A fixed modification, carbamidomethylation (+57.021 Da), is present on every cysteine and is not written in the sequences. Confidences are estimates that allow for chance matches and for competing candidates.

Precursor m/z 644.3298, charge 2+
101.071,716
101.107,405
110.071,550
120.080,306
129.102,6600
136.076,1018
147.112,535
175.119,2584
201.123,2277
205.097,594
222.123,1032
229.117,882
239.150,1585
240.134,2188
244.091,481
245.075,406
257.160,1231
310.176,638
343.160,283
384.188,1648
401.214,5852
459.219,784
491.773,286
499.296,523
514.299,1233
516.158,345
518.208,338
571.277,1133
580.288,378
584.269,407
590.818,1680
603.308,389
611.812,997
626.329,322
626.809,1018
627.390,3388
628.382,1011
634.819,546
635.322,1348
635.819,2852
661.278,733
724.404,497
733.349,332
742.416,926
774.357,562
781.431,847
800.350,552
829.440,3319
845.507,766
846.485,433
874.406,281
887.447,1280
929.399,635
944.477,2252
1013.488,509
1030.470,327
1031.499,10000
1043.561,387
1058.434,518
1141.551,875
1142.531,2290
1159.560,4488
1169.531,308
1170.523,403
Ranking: {"KQSDSDLIPER": 0.99}
PTMs: none
Elemental formula: C53H90N16O21
Precursor error: -1.2 ppm
Explained intensity: 65%
Cleavages seen: 9 of 10
Interpreted peaks: 101.071 is imm(Q), 101.107 is a1, 175.119 is y1, 201.123 is internal DL-CO, 229.117 is internal DL, 239.150 is b2-H2O, 240.134 is b2-NH3, 257.160 is b2, 384.188 is y3-NH3, 401.214 is y3, 459.219 is b4, 514.299 is y4, 571.277 is y10-H2O²⁺, 580.288 is y10²⁺, 635.322 is precursor-H2O²⁺, 635.819 is precursor-NH3²⁺, 661.278 is b6, 724.404 is y6-H2O, 742.416 is y6, 774.357 is b7, 829.440 is y7, 887.447 is b8, 944.477 is y8, 1013.488 is y9-H2O, 1031.499 is y9, 1141.551 is y10-H2O, 1142.531 is y10-NH3, 1159.560 is y10

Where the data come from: Sample details: run type: standard. Tandem mass spectra were obtained by HCD. These are synthetic peptides, not a digest.